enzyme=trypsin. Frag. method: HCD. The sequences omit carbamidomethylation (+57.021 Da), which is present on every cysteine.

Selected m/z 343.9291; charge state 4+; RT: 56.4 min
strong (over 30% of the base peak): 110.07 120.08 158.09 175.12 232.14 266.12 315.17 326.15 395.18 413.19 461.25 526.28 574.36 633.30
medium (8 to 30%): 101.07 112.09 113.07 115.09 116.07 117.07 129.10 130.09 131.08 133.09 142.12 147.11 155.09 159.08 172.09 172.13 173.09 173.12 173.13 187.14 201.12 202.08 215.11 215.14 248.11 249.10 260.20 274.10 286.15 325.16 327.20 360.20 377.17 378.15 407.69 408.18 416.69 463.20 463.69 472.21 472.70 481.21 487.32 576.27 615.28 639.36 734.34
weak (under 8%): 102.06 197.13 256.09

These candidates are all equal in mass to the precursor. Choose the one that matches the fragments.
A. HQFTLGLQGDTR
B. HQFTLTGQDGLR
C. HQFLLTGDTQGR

HQFLLTGDTQGR, choice C. Matching b and y ions: 4 for A, 4 for B and 11 for C.

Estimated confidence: secure
Fragment matches: 101.07 -> immonium Q | 110.07 -> immonium H | 112.09 -> immonium R-NH3 | 120.08 -> immonium F | 131.08 -> int TG-CO | 158.09 -> y1-NH3 | 159.08 -> int TG | 172.09 -> y3-NH3(2+) | 175.12 -> y1 | 187.14 -> int LT-CO | 197.13 -> int LT-H2O | 215.11 -> y2-NH3 | 215.14 -> int LT | 232.14 -> y2 | 248.11 -> b2-H2O | 249.10 -> b2-NH3 | 256.09 -> int TGD-H2O | 266.12 -> b2 | 274.10 -> int TGD | 360.20 -> y3 | 395.18 -> b3-H2O | 413.19 -> b3 | 461.25 -> y4 | 526.28 -> b4 | 576.27 -> y5 | 615.28 -> y6-H2O | 633.30 -> y6 | 639.36 -> b5 | 734.34 -> y7